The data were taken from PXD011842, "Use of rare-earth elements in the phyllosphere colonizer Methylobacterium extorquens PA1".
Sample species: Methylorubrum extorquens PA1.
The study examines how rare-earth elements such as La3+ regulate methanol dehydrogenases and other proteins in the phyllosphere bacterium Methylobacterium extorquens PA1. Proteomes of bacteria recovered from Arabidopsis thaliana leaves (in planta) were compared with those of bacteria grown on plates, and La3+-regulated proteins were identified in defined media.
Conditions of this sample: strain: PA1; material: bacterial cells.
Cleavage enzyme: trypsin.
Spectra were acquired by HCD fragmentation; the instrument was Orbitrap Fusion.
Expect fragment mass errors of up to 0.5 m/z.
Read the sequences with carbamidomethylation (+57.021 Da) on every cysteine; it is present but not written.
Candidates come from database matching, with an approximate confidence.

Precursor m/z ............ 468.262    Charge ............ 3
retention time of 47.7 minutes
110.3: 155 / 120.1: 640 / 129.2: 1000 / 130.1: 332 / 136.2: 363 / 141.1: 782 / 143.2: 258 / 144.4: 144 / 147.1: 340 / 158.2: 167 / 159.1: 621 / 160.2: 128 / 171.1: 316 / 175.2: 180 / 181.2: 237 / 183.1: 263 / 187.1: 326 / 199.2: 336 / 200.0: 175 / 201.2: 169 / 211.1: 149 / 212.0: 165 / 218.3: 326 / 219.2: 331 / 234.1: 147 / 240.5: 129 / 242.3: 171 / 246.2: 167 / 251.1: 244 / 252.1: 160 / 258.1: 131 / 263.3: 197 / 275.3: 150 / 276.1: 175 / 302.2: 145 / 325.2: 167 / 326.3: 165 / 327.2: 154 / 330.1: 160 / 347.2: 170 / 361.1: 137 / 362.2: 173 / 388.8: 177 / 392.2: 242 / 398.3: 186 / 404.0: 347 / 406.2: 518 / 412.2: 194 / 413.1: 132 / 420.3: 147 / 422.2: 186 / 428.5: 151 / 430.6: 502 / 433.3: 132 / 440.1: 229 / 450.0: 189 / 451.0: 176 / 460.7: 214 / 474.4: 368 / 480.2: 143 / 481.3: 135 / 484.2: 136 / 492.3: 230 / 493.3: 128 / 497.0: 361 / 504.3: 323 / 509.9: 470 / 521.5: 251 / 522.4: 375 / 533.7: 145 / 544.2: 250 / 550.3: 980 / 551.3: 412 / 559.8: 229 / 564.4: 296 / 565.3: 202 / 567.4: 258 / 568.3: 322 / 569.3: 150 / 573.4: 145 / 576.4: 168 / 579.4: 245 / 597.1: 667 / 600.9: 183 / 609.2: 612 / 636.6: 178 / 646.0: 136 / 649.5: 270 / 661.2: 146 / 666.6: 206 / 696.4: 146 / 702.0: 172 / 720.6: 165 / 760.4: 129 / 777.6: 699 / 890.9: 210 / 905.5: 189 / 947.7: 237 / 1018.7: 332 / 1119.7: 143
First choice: ADPTAGLGAVGAFKK (confidence 0.99)
Chemical formula: C63H103N17O19 | Bonds covered: 12 of 14 | Observed mass: 1401.764 Da | Cleavage: one end was not made by the enzyme
Assigned peaks:
129.2	y(1)-H2O
550.3	y(5)
777.6	y(8)
120.1	F immonium
159.1	a(2)
609.2	y(13) 2+
509.9	y(11) 2+
551.3	y(5) isotope
474.4	y(10) 2+
147.1	y(1)
1018.7	y(11)
187.1	b(2)
649.5	y(6)
947.7	y(10)
666.6	y(14) 2+
422.2	y(3)
720.6	y(7)
275.3	y(2)
1119.7	y(12)